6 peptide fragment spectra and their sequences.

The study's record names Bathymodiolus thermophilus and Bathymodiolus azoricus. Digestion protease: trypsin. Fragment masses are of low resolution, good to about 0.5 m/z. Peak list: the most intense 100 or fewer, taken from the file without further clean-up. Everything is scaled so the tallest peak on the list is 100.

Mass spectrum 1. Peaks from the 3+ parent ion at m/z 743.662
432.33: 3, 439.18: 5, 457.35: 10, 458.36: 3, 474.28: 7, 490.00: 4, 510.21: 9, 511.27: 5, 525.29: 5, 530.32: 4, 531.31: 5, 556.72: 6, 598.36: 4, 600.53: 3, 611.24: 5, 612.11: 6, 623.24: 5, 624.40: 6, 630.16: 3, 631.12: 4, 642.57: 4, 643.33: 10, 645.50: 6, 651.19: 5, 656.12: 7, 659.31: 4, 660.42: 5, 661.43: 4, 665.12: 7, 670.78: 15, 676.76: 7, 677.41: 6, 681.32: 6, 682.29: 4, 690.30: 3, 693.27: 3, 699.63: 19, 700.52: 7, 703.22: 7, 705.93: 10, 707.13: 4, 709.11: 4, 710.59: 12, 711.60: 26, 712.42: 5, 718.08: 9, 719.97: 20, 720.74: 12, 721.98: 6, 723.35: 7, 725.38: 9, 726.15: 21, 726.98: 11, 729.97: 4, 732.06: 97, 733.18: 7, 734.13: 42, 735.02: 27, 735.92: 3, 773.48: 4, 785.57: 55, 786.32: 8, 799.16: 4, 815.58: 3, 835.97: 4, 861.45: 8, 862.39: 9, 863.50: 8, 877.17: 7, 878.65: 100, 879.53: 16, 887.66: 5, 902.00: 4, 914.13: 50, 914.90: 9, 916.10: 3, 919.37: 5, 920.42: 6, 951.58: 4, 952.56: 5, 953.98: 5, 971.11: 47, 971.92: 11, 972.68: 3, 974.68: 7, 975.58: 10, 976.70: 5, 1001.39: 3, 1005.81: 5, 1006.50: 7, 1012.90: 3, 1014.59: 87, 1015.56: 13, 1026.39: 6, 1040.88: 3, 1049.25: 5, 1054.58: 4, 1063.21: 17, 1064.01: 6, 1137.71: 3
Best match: NSSNAWMQNFADSSNASNKR (secure, 99%)
Bond coverage: 8 of 19
Explained peaks: 474.28: b5; 643.33: b6-NH3; 660.42: b6; 705.93: y19³⁺; 719.97: y13²⁺; 785.57: y14²⁺; 878.65: y15²⁺; 914.13: y16²⁺; 919.37: b8; 971.11: y17²⁺; 1014.59: y18²⁺

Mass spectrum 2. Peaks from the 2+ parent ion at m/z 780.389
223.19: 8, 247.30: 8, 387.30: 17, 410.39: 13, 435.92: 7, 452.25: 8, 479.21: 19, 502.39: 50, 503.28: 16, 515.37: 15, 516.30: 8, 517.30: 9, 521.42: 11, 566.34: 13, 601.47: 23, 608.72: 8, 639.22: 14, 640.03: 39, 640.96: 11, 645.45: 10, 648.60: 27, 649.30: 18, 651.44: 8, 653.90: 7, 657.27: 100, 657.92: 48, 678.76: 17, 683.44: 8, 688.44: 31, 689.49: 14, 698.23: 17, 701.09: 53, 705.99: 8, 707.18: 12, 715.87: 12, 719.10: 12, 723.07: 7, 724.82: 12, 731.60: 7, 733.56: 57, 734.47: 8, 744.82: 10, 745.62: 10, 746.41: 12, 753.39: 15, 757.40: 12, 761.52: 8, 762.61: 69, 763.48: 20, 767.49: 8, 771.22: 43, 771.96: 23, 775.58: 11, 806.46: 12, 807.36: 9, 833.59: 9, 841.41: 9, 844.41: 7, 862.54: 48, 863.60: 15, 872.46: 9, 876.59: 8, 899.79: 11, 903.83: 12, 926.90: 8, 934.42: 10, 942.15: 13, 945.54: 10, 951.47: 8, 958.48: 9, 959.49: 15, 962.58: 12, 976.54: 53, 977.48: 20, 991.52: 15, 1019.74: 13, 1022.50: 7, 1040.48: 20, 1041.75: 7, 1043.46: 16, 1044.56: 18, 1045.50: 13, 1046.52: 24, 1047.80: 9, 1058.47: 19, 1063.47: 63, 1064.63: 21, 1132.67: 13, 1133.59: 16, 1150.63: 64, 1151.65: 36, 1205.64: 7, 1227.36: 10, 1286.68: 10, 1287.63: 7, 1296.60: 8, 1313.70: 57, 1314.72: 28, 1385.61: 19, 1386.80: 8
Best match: FVYSSNSSSVDIVR (secure, 99%)
Bond coverage: 11 of 13
Explained peaks: 247.30: b2; 387.30: y3; 410.39: b3; 479.21: b4-H2O; 502.39: y4; 503.28: y4 isotope; 566.34: b5-H2O; 601.47: y5; 657.27: y12²⁺; 688.44: y6; 689.49: y6 isotope; 757.40: a7 or y7-H2O; 767.49: b7-H2O; 771.22: precursor-H2O²⁺; 775.58: y7; 862.54: y8; 863.60: y8 isotope; 872.46: b8; 959.49: b9; 976.54: y9; 977.48: y9 isotope; 1040.48: b10-H2O; 1046.52: y10-NH3; 1058.47: b10; 1063.47: y10; 1064.63: y10 isotope; 1133.59: y11-NH3; 1150.63: y11; 1151.65: y11 isotope; 1286.68: b12; 1287.63: b12 isotope; 1313.70: y12; 1314.72: y12 isotope

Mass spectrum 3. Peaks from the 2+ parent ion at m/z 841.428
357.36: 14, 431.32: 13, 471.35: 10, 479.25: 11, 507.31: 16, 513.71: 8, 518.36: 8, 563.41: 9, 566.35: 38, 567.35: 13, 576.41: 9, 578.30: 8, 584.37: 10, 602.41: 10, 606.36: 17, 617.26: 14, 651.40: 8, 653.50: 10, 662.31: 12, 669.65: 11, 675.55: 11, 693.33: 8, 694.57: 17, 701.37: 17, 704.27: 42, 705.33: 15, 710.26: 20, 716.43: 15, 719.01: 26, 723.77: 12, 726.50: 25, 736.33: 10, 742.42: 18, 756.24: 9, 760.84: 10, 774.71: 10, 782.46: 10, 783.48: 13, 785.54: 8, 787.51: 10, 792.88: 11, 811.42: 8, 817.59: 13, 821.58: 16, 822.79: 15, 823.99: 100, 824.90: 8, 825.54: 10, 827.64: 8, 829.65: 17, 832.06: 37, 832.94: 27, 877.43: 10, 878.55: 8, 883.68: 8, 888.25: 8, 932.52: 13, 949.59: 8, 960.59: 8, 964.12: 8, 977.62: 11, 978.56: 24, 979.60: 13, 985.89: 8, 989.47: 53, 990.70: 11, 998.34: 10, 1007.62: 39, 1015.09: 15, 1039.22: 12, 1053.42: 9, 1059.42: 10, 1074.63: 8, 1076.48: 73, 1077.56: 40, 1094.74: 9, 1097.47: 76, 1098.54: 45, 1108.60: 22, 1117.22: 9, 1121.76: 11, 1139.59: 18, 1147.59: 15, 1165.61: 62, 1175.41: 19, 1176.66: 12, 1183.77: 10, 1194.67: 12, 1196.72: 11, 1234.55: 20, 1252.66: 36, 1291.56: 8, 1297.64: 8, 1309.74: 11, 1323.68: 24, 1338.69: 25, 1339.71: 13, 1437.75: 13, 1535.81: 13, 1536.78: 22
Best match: VMIYVSGDISENNIK (secure, 99%)
Bond coverage: 11 of 14
Explained peaks: 479.25: a4; 507.31: b4; 578.30: a5; 606.36: b5; 617.26: y5; 693.33: b6; 704.27: y6; 705.33: y6 isotope; 726.50: y13²⁺; 817.59: y7; 832.06: precursor-H2O²⁺; 932.52: y8; 960.59: b9-H2O; 978.56: b9; 979.60: b9 isotope; 989.47: y9; 1059.42: y10-NH3; 1076.48: y10; 1077.56: y10 isotope; 1175.41: y11; 1194.67: b11; 1291.56: b12-NH3; 1338.69: y12; 1339.71: y12 isotope; 1535.81: b14

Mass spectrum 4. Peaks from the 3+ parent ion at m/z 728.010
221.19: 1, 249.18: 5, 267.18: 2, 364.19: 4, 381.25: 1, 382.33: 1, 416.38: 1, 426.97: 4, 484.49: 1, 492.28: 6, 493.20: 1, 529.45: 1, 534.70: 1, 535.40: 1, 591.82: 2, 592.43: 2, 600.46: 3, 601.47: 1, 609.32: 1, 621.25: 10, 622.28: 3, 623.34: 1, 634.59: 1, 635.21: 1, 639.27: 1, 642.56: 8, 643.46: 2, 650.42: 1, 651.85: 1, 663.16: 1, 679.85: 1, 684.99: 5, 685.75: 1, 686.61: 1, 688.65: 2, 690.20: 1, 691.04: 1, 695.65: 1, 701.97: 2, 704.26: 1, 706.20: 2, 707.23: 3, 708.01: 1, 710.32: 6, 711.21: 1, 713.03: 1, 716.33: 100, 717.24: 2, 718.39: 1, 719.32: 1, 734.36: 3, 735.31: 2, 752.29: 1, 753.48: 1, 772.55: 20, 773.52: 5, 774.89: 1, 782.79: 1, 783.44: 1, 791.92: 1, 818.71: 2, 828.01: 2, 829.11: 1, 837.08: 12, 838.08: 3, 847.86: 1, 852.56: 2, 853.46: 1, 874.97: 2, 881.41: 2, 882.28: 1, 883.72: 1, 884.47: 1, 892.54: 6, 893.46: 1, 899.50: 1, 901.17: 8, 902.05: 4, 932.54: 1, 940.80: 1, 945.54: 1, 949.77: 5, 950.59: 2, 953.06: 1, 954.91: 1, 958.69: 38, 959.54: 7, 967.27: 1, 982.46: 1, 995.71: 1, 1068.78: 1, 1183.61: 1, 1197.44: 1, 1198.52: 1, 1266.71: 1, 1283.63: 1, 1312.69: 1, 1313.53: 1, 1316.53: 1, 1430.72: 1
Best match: EHDQEIFTNTDHDAILQR (secure, 99%)
Bond coverage: 8 of 17
Explained peaks: 249.18: b2-H2O; 267.18: b2; 364.19: b3-H2O; 426.97: y7²⁺; 600.46: y5; 601.47: y5 isotope; 621.25: b5-H2O; 642.56: y11²⁺; 716.33: y12²⁺; 772.55: y13²⁺; 837.08: y14²⁺; 901.17: y15²⁺; 958.69: y16²⁺

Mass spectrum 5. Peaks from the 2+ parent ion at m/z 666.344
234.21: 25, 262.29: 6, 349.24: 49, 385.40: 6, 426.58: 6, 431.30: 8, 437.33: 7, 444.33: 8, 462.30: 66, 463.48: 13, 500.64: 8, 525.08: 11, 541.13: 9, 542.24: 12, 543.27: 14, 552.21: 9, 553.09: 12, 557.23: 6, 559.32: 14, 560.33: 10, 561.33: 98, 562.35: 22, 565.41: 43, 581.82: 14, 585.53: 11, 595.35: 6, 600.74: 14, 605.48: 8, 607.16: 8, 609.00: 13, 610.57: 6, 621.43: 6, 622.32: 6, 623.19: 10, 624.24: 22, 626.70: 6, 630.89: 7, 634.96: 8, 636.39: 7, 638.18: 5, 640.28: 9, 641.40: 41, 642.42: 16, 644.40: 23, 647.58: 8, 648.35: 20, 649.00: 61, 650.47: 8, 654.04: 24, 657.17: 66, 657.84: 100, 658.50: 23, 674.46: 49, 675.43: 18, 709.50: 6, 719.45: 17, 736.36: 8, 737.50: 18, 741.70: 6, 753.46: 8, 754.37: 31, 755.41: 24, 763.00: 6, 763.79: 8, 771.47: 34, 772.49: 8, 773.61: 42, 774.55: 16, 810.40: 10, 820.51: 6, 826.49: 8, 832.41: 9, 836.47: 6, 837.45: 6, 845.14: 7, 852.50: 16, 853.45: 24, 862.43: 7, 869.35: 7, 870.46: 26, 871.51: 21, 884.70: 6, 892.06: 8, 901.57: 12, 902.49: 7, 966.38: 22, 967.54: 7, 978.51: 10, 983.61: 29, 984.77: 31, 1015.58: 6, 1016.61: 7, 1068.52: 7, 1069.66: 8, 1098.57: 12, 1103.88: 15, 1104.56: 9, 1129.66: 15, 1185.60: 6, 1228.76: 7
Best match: DSNNQVIVLDSK (secure, 99%)
Bond coverage: 11 of 11
Explained peaks: 234.21: y2; 349.24: y3; 431.30: b4; 444.33: y4-H2O; 462.30: y4; 463.48: y4 isotope; 542.24: b5-NH3; 559.32: b5; 561.33: y5; 562.35: y5 isotope; 565.41: y10²⁺; 609.00: y11²⁺; 640.28: b6-H2O; 657.17: precursor-H2O²⁺; 674.46: y6; 675.43: y6 isotope; 753.46: b7-H2O; 754.37: b7-NH3; 771.47: b7; 772.49: b7 isotope; 773.61: y7; 774.55: y7 isotope; 852.50: b8-H2O; 853.45: b8-NH3; 870.46: b8; 901.57: y8; 902.49: y8 isotope; 983.61: b9; 1015.58: y9; 1098.57: b10; 1129.66: y10; 1185.60: b11

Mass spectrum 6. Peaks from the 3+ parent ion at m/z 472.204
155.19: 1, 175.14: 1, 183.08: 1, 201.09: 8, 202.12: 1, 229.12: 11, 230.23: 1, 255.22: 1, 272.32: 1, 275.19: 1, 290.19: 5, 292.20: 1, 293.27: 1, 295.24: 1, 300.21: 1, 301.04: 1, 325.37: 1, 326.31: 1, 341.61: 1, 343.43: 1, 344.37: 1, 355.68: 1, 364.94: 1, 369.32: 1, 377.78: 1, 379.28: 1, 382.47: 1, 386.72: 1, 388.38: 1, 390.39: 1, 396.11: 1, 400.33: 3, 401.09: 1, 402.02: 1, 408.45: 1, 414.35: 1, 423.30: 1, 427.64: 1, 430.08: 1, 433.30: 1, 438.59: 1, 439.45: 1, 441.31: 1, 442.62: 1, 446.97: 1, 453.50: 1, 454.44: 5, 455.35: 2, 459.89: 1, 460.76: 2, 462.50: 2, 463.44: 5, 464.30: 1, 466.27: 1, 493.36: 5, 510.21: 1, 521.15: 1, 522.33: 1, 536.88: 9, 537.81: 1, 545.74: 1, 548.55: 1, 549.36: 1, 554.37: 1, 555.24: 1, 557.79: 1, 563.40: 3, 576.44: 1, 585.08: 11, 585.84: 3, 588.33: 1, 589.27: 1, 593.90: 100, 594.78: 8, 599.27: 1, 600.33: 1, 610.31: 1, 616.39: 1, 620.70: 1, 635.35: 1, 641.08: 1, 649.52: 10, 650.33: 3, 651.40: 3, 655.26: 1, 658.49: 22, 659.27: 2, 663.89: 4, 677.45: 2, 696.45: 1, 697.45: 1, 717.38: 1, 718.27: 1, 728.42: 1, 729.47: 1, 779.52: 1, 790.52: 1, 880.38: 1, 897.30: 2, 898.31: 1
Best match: VENSWAEHGDDR (secure, 99%)
Bond coverage: 5 of 11
Explained peaks: 201.09: a2; 229.12: b2; 290.19: y2; 493.36: y8²⁺; 536.88: y9²⁺; 563.40: b10²⁺; 585.08: y10-H2O²⁺ or y10-NH3²⁺; 593.90: y10²⁺; 649.52: y11-H2O²⁺; 658.49: y11²⁺